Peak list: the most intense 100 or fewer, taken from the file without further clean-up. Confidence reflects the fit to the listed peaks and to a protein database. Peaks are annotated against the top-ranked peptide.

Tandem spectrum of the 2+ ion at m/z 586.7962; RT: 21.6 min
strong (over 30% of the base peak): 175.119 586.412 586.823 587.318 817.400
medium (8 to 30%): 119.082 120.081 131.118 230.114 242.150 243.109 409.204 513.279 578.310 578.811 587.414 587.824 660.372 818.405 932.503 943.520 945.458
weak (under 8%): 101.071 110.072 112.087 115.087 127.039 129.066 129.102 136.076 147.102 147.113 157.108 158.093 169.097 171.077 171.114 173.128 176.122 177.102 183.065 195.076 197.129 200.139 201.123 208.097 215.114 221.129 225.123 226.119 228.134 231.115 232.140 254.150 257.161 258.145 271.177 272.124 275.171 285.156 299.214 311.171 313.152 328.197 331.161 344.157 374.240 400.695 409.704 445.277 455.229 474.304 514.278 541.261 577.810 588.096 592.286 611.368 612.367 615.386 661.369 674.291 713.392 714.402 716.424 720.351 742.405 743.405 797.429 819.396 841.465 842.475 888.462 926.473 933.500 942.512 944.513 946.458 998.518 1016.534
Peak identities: 101.071 [imm(Q)] | 112.087 [imm(R-NH3)] | 157.108 [y1-H2O] | 158.093 [y1-NH3] | 175.119 [y1] | 176.122 [y1 M+1] | 200.139 [a3] | 215.114 [y2-NH3] | 226.119 [internal GAP] | 228.134 [b3] | 232.140 [y2] | 242.150 [internal IGA] | 257.161 [a4] | 285.156 [b4] | 409.204 [y7++] | 409.704 [y7++ M+1] | 455.229 [internal PQTQ] | 592.286 [y5] | 720.351 [y6] | 817.400 [y7] | 818.405 [y7 M+1] | 945.458 [y9] | 946.458 [y9 M+1]
Interpretation: GGIGAPQTQMGR, 99%
Monoisotopic mass: 1171.5768 Da; Error: +0.9 ppm; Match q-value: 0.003; Species: Chlamydomonas reinhardtii; Observed mass: 1171.578 Da; Order not fixed by the main ion series: G1-I3, T8-M10

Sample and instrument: Species: Chlamydomonas reinhardtii. The sample: strain: 21gr (CC-1690, mt+); genotype: wild type; material: cilia. Proteolysis: trypsin. The mass spectrometer used was Q Exactive HF, with HCD as the fragmentation method.